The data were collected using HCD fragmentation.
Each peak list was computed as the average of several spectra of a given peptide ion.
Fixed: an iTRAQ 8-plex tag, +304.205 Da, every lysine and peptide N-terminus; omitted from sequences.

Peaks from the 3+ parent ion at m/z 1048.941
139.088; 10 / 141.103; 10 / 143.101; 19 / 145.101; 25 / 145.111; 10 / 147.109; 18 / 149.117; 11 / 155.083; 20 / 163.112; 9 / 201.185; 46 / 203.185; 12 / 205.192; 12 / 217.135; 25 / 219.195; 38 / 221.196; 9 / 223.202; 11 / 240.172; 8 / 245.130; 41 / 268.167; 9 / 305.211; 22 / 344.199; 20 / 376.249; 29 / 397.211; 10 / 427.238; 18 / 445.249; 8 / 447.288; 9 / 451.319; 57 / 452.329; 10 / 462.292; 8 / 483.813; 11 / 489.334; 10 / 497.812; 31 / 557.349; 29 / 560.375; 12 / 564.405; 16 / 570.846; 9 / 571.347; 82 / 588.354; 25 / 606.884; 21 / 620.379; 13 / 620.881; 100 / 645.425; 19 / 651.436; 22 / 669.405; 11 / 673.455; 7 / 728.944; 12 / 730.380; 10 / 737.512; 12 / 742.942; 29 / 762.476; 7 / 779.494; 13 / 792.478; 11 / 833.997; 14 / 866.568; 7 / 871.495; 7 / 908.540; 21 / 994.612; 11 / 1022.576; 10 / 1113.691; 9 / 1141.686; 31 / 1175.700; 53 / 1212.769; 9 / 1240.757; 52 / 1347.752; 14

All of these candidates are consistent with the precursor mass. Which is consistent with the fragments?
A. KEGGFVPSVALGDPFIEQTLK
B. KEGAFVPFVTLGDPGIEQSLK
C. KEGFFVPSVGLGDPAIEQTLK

It is B, KEGAFVPFVTLGDPGIEQSLK. Compare the matched b and y ions: 6 for A, 20 for B and 6 for C.

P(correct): 99%
Peak identities: 451.319: y1+, 564.405: y2+, 651.436: y3+, 779.494: y4+, 908.540: y5+, 1175.700: y8+, 588.354: y8++, 1347.752: y10+, 737.512: b1+, 866.568: b2+, 462.292: b3++, 994.612: b4+, 497.812: b4++, 1141.686: b5+, 571.347: b5++, 1240.757: b6+, 620.881: b6++, 669.405: b7++, 742.942: b8++, 792.478: b9++, 762.476: y4-NH3+, 833.997: b10-H2O++, 1113.691: a5+, 1212.769: a6+, 155.083: internal PG, 217.135: internal PF-CO, 245.130: internal PF, 268.167: internal PGI, 344.199: internal FVP, 397.211: internal PGIE, 445.249: internal PFVT, 305.211: intact tag, 452.329: y1+ iso1